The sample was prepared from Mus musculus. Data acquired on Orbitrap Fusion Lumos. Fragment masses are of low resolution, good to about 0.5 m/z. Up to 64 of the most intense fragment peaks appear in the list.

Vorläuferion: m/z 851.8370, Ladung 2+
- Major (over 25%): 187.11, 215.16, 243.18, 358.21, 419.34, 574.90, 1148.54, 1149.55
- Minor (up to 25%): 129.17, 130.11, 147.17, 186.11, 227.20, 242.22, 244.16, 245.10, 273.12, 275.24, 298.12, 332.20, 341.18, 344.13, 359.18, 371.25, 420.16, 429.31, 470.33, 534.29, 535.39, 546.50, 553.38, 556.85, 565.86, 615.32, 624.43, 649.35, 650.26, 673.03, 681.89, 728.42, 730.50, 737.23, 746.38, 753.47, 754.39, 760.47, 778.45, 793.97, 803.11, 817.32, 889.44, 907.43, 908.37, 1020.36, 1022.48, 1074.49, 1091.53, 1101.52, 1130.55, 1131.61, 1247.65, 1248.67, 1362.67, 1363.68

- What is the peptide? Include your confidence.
  LEDVGS(ph)VEY(ph)AADFK (confident)

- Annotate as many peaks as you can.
  y(1) at 147.17, y(8) at 1022.48, b(2) at 243.18, b(3) at 358.21, y(1)-H2O at 129.17, y(5)-NH3 at 534.29, y(9)-H3PO4 at 1091.53, y(9)-H3PO4²⁺ at 546.50, y(10)-H3PO4 at 1148.54, y(10)-H3PO4²⁺ at 574.90, y(11)-H3PO4 at 1247.65, y(12)-H3PO4 at 1362.67, y(12)-H3PO4²⁺ at 681.89, y(13)-H3PO4²⁺ at 746.38, a(2) at 215.16, a(4) at 429.31, b(3) isotope at 359.18, y(5)-NH3 isotope at 535.39, y(10)-H3PO4 isotope at 1149.55, y(11)-H3PO4 isotope at 1248.67, y(12)-H3PO4 isotope at 1363.68